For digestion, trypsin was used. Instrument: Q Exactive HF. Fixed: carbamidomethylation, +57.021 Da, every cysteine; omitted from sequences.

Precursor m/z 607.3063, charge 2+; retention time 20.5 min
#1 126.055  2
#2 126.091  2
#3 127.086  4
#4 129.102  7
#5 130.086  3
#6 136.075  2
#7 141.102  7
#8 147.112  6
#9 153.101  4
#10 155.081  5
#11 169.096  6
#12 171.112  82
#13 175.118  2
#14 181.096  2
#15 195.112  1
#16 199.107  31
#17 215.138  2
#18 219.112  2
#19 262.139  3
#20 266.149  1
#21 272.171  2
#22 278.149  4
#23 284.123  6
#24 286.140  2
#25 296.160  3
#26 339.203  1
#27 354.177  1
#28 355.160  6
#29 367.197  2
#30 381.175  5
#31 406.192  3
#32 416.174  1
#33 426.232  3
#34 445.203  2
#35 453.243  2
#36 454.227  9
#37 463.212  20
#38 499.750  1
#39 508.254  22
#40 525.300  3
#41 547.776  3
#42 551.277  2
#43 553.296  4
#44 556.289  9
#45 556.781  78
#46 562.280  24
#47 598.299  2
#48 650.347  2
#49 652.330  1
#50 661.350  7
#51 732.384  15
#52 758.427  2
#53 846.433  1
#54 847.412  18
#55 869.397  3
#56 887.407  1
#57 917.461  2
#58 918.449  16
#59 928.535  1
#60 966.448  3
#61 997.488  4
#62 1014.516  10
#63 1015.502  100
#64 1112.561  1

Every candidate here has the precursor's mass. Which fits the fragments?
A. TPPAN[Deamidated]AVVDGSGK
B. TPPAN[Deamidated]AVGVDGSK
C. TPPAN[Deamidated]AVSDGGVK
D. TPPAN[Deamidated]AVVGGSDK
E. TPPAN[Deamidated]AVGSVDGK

Answer: D

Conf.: 0.99
Annotation:
y11: 1015.502
a2: 171.112
y12^2: 556.781
b2: 199.107
y6: 562.280
y11^2: 508.254
y5: 463.212
y9: 847.412
y10: 918.449
y8: 732.384
internal-PAN[Deamidated]AV: 454.227
y7: 661.350
internal-PA-CO: 141.102
y1-H2O: 129.102
y1: 147.112
internal-PAN[Deamidated]A: 355.160
internal-PAN[Deamidated]: 284.123
internal-PA: 169.096
internal-PPAN[Deamidated]: 381.175
y11-H2O: 997.488
internal-PAN[Deamidated]AVV: 553.296
b3-H2O: 278.149
b3: 296.160
y4: 406.192
y1-NH3: 130.086
y2: 262.139
y12-H2O^2: 547.776
b2-H2O: 181.096
internal-N[Deamidated]AV: 286.140
internal-PPAN[Deamidated]AV: 551.277
p-H2O^2: 598.299
b4: 367.197
y5-H2O: 445.203
a4: 339.203
internal-PP: 195.112
y12: 1112.561
internal-PPA: 266.149
b7: 652.330